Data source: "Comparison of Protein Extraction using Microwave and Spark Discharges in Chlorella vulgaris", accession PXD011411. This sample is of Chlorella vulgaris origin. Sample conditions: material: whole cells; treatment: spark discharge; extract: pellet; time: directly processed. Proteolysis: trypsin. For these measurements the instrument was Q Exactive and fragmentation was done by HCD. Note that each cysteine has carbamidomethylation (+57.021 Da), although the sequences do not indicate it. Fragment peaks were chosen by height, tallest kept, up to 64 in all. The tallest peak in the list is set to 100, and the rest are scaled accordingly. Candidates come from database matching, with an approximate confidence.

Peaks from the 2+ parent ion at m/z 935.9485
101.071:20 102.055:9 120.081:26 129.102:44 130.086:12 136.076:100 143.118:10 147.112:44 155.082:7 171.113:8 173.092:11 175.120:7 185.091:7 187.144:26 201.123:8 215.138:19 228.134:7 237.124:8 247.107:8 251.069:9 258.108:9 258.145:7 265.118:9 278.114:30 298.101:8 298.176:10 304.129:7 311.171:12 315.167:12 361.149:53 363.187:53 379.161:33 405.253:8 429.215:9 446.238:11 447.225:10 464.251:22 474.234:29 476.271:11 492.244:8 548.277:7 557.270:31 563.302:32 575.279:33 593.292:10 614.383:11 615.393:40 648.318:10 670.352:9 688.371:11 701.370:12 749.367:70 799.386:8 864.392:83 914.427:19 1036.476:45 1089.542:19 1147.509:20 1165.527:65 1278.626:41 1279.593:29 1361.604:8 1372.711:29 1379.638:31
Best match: GGYTLTIETAN[Deamidated]GESISEK (firm, 99%)
Mods: deamidation on N11; Theoretical neutral mass: 1869.8844 Da; Mass error: -1.0 ppm; Share of listed intensity explained: 65%; Cleavages seen: 12 of 17; Measured neutral mass: 1869.882 Da
Marked peaks: 102.055 imm. E | 129.102 y1-H2O | 130.086 y1-NH3 | 136.076 imm. Y | 147.112 y1 | 155.082 TA-H2O internal | 173.092 TA internal | 187.144 TL-CO internal | 201.123 SI internal | 215.138 TL internal | 237.124 YT-CO internal | 247.107 YT-H2O internal | 258.145 y2-H2O | 265.118 YT internal | 278.114 b3 | 361.149 b4-H2O | 363.187 y3 | 379.161 b4 | 464.251 a5 | 474.234 b5-H2O | 476.271 y4 | 492.244 b5 | 563.302 y5 | 575.279 b6-H2O | 593.292 b6 | 688.371 b7-H2O | 749.367 y7 | 864.392 y8 | 1036.476 y10 | 1147.509 y11-H2O | 1165.527 y11